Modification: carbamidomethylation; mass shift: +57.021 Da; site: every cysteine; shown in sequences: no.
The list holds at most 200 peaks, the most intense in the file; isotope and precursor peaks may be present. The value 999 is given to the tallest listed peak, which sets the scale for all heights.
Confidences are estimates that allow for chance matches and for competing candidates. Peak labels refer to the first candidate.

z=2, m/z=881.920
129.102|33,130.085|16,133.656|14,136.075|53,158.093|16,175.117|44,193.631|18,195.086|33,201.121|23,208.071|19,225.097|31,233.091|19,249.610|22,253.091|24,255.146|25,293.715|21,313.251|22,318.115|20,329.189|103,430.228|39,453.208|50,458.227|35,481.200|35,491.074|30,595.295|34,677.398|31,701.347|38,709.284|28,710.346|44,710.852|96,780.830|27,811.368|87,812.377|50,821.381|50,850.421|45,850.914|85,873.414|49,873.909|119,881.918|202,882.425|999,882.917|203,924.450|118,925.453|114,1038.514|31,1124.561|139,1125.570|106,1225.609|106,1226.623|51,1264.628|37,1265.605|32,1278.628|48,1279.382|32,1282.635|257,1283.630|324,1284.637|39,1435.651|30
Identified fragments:
| m/z | ion |
|---|---|
| 175.117 | y1 +R |
| 329.189 | y3 +GP |
| 458.227 | y4 +E |
| 595.295 | y5 +H |
| 811.368 | y7 +SE |
| 924.450 | y8 +L |
| 1124.561 | y10 +SI |
| 1225.609 | y11 +T |
| 1282.635 | y12 +G |
| 710.346 | y13²⁺ +H |
| 481.200 | b4 |
| 158.093 | y1-NH3 |
| 255.146 | y2-NH3 |
| 1264.628 | y12-H2O |
| 1265.605 | y12-NH3 |
| 701.347 | y13-H2O²⁺ |
| 821.381 | b8-H2O |
| 201.121 | a2 |
| 453.208 | a4 |
| 873.414 | precursor-NH3²⁺ |
| 881.918 | precursor²⁺ |
| 195.086 | internal HG |
| 225.097 | internal DH-CO |
| 253.091 | internal DH |
| 812.377 | y7 isotope |
| 925.453 | y8 isotope |
| 1125.570 | y10 isotope |
| 1226.623 | y11 isotope |
| 1283.630 | y12 isotope |
| 1284.637 | y12 2nd isotope |
Leading candidate: DIDHGTSILSEHEGPR
Reliability: 99%
Calculated monoisotopic mass: 1761.8282 Da | Share of listed intensity explained: 52% | Cleavages seen: 10 of 15 | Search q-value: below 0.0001 | Stretches of unproven order: D1-D3, S7-I8, S10-E11, G14-P15

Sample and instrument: The sample was obtained from Mytilus edulis. Digestive gland mitochondria; Pro-Q Diamond phosphoprotein enrichment; short SDS-PAGE, in-gel reduction, alkylation, trypsin digestion, StageTip cleanup; nano-LC reversed phase ESI-MS/MS on Q Exactive Plus, label-free. The proteins were cleaved with trypsin.